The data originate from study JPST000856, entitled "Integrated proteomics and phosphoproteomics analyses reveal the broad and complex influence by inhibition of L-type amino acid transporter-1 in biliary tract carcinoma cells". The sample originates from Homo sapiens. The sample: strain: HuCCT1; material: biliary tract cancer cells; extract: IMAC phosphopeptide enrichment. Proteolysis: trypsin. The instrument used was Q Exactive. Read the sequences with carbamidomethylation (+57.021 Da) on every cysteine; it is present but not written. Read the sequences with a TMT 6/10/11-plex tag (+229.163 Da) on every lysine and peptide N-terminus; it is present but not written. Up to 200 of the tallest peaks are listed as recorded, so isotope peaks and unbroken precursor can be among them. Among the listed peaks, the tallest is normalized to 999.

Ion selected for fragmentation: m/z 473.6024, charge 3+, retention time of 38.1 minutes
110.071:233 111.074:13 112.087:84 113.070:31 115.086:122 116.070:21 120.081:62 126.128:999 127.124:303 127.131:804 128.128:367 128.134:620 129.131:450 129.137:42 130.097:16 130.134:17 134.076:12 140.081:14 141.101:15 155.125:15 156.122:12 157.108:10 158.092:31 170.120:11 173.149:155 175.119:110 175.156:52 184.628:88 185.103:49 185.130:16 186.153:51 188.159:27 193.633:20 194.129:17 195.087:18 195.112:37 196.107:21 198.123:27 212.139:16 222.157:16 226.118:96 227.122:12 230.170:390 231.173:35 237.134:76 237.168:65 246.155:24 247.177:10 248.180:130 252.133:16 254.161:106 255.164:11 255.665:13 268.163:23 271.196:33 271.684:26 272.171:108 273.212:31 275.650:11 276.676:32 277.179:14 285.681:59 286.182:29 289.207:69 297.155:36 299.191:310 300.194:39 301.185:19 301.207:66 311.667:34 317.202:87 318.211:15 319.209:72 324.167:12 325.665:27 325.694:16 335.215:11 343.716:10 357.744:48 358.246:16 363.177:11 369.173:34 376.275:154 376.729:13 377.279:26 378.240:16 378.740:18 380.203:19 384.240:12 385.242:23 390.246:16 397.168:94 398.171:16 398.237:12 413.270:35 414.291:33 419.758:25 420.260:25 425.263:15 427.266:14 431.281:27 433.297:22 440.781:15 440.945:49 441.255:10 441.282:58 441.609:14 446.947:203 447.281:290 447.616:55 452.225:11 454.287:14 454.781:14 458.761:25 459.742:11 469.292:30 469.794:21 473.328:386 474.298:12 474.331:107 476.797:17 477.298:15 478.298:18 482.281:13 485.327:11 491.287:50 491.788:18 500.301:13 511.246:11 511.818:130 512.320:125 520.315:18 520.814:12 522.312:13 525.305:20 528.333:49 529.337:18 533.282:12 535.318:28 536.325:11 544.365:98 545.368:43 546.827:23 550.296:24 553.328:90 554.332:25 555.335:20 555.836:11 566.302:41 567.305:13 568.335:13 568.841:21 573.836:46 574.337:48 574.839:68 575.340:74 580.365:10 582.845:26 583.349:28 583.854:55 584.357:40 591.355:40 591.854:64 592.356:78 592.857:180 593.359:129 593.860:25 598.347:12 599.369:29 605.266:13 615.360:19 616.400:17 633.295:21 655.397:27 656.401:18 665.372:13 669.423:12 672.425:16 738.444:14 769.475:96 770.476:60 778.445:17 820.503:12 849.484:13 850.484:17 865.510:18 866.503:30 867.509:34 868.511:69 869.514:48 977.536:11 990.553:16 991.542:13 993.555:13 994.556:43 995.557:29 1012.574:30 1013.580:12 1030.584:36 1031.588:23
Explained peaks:
376.275  y1+
237.168  y2++
544.365  y3+
672.425  y4+
769.475  y5+
385.242  y5++
511.818  y7++
397.168  b1+
325.665  b3++
655.397  y4-NH3+
376.729  y5-NH3++
454.781  y6-NH3++
633.295  b3-NH3+
276.676  b3-H3PO4++
369.173  a1+
440.945  precursor-H3PO4+++
112.087  imm(R-NH3)
230.170  tag ion
126.128  reporter
127.124  reporter
127.131  reporter
128.128  reporter
128.134  reporter
129.131  reporter
129.137  reporter
130.134  reporter
231.173  tag ion isotope
277.179  b3-H3PO4++ isotope
377.279  y1+ isotope
398.171  b1+ isotope
441.282  precursor-H3PO4+++ isotope
512.320  y7++ isotope
545.368  y3+ isotope
656.401  y4-NH3+ isotope
770.476  y5+ isotope
Candidates:
- S(+79.97)PRPQAPK - 65%
- anything else - 35%
Neutral mass: 1417.785 Da